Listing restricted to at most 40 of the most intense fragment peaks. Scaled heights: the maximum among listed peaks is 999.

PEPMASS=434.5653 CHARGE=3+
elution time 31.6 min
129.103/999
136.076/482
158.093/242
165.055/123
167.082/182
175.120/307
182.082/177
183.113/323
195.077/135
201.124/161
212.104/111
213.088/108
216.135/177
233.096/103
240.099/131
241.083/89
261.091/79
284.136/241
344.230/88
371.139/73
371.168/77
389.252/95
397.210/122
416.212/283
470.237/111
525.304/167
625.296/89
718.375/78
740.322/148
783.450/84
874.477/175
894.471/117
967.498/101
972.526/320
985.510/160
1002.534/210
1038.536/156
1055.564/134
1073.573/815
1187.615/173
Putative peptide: EVAQREAETLR - 99%
Modified residues: none
Molecular formula: C53H92N18O20
Theoretical neutral mass: 1300.6735 Da
Explained intensity: 30%
Bond coverage: 6 of 10
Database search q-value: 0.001
Source protein: Homeobox protein cut-like 1 (CUX1, P39880)
Organism: Homo sapiens
Measured neutral mass: 1300.674 Da
Fragment assignments: 175.12 y1; 389.25 y3; 718.38 y6; 874.48 y7; 1002.53 y8; 1073.57 y9; 158.09 y1-NH3; 985.51 y8-NH3; 1055.56 y9-H2O; 201.12 a2

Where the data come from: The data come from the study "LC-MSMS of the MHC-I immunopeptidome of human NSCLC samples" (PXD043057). The biological source of the sample is Homo sapiens. Frozen tumor tissue homogenized in CHAPS lysis buffer; MHC I complexes immunoprecipitated with W6/32 antibody beads, acid-eluted, peptides desalted on C18 stage tips; label-free nanoLC-MS/MS (C18, positive mode) on Q Exactive HF or Orbitrap Exploris 480. Recorded for this sample: material: lung tumor tissue; clinical group: non-small cell lung carcinoma; extract: MHC class I immunoprecipitation (W6/32), eluted peptides. The workflow contained no protease digestion step.